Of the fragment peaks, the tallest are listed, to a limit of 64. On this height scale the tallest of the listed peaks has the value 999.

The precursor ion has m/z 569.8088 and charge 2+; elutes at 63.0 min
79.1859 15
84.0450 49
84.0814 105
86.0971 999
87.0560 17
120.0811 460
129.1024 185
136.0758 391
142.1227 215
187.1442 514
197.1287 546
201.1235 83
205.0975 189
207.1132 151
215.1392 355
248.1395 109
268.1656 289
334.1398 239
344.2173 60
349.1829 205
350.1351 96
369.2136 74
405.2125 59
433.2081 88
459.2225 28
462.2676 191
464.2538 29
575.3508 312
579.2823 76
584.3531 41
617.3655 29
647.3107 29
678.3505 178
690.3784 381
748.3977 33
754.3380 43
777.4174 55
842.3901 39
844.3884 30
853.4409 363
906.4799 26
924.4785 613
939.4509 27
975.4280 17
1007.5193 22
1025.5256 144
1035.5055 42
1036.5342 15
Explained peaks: 349.1829 y3, 462.2676 y4, 575.3508 y5, 690.3784 y6, 853.4409 y7, 924.4785 y8, 1025.5256 y9, 215.1392 b2, 1007.5193 y9-18, 197.1287 b2-18, 268.1656 b3-18, 187.1442 a2, 201.1235 int IS, 350.1351 int AYD, 86.0971 Imm-L/I, 136.0758 Imm-Y
Candidate peptides:
- LTAYDLISSR (0.99)
Modifications: none
Elemental formula: C50H83N13O17
Bonds covered: 7 of 9
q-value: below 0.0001
Species: Mus musculus
Stretches of unproven order: S8-R10

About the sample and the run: Biological source: Mus musculus. Conditions of this sample: material: nuclear extract; extract: GFP-trap immunoprecipitate. The protein sample was treated with trypsin for digestion. The measurements used Q Exactive HF-X as the mass spectrometer and HCD for fragmentation.